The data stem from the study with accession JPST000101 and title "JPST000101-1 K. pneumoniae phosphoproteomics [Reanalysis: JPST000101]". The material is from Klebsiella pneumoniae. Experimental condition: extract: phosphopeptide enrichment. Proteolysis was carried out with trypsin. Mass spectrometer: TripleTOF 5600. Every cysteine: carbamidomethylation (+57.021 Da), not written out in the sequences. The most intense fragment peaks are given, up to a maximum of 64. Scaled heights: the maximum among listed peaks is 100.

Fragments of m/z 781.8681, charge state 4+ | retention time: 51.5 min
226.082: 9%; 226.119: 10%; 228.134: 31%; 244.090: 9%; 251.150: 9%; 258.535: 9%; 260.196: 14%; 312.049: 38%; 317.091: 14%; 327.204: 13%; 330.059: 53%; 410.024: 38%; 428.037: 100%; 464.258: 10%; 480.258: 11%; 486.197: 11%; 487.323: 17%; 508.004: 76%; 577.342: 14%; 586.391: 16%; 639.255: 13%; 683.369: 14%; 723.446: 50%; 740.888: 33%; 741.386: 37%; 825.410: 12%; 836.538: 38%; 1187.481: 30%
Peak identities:
  260.20 y(2) +LK
  487.32 y(4) +NL
  586.39 y(5) +V
  723.45 y(6) +H
  836.54 y(7) +I
  683.37 y(12) 2+
  740.89 y(13) 2+ +D
  1187.48 b(12)
  825.41 y(15)-NH3 2+
  317.09 b(3)-H2O
  226.08 internal-GEG-H2O
  244.09 internal-GEG
  327.20 internal-VNL
  464.26 internal-IHVN
  741.39 y(13) 2+ 13C
Top hit: SSCGSVVHSGDNLTGEGDGDDEIIHVNLLK, 90%
Modifications: only the fixed ones
Cleavages seen: 8 of 29
Protein match: Tellurium resistance protein TerD (A0A8B0SYD4)
Location: 75-104
Measured neutral mass: 3123.443 Da
Order not fixed by the main ion series: S1-N12, L13-G17, G19-I23, N27-L28, L29-K30